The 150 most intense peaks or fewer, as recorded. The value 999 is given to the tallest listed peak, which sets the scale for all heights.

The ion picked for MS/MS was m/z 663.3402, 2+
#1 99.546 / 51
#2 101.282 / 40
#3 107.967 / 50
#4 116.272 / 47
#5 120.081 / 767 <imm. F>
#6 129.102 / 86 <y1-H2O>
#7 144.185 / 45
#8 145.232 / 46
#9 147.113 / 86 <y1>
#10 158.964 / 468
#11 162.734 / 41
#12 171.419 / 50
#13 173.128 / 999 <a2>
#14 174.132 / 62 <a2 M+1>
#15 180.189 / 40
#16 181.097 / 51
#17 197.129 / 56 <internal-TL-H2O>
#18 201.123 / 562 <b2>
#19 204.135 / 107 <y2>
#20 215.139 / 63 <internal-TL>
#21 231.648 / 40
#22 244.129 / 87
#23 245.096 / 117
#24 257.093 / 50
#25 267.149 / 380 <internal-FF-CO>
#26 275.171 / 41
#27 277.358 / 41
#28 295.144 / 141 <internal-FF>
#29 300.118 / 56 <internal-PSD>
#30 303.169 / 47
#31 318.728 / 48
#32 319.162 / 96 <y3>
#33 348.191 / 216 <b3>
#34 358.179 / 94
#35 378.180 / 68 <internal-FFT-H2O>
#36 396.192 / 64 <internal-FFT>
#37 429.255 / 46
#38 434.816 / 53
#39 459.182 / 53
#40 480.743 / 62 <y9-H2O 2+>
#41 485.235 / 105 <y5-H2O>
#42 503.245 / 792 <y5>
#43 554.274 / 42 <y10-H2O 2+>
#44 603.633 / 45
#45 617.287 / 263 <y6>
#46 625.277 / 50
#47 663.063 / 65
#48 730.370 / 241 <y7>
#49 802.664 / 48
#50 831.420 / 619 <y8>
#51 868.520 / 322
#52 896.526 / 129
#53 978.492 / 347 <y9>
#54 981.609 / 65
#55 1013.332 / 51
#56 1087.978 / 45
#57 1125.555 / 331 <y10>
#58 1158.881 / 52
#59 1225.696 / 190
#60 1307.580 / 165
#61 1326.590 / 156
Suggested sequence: SIFFTLNPSDGK [high]
PTMs: none | Chemical formula: C61H92N14O19 | Calculated mass: 1324.6663 Da | Species: Nitrososphaera viennensis | Precursor neutral mass: 1324.666 Da | Residues the ladder does not order: S1-I2, P8-S9

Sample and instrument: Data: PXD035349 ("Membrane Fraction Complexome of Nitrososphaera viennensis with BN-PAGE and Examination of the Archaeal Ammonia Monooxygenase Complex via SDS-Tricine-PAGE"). Origin (species): Nitrososphaera viennensis EN76. Recorded for this sample: strain: EN76; material: membrane fraction; medium: freshwater medium with ammonium chloride and pyruvate; setting: continuous bioreactor culture; extract: n-dodecyl-beta-D-maltoside solubilised membrane proteins, gel bands. Proteolytic enzyme: trypsin. What were the spectra measured on? Q Exactive HF. Fragment peaks have been charge-reduced to 1+ wherever their charge could be determined.